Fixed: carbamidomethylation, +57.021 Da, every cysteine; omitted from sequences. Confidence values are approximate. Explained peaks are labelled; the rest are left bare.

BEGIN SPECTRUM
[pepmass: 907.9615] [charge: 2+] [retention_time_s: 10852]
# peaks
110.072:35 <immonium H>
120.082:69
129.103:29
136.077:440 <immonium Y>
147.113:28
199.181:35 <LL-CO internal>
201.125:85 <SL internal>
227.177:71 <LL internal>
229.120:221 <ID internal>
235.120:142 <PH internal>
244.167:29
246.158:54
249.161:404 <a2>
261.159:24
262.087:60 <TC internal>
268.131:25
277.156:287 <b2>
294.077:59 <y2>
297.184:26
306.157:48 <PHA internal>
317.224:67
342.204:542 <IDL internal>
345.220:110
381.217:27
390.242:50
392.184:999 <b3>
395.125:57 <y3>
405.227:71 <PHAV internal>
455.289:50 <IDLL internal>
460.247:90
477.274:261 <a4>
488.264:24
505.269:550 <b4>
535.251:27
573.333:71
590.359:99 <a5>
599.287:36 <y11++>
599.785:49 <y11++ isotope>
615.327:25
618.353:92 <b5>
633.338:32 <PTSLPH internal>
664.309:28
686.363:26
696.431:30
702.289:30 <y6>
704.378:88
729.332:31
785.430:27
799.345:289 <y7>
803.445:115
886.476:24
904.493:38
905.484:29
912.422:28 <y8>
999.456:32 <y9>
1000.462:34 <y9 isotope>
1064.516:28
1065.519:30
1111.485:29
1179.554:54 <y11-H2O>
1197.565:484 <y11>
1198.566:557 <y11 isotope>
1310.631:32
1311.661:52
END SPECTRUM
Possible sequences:
1. YIDLLPTSLPHAVTCD	70%
2. YIDLIPTSLPHAVTCD	30%
I/L variants: identical fragment masses.
Neutral mass: 1813.908 Da

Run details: Origin (species): Homo sapiens. Conditions of this sample: method: Q Exactive, LC-MS/MS. The spectra were recorded with HCD fragmentation.